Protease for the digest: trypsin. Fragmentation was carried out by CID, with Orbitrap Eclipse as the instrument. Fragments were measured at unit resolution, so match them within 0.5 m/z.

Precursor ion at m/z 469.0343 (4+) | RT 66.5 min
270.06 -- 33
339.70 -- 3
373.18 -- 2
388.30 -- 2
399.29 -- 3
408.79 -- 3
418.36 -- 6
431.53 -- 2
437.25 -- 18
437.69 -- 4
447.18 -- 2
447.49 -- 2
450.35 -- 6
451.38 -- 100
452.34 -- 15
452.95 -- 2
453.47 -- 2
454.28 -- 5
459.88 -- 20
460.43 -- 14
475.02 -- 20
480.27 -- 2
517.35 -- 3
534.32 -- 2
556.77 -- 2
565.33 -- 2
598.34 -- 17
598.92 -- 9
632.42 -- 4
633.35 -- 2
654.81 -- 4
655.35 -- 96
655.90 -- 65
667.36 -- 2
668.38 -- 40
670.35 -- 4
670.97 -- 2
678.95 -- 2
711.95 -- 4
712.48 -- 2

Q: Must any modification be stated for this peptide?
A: Yes, a TMTpro tag on the N-terminus and a TMTpro tag on K11.

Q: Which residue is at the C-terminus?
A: K, lysine.

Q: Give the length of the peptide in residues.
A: 11 residues in total.

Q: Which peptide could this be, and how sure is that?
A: [TMTpro]-LVDLNHAQNIK[TMTpro], probability 0.99

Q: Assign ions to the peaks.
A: y1 (451.38), b1 (418.36), b2 (517.35), b3 (632.42), b8++ (598.34), b9++ (655.35), b10++ (711.95), y1 isotope (452.34), b3 isotope (633.35)

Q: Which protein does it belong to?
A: DNA-directed RNA polymerase subunit beta' (rpoC, A0ABY3WDV2), residues 460 to 470.

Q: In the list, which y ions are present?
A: y1.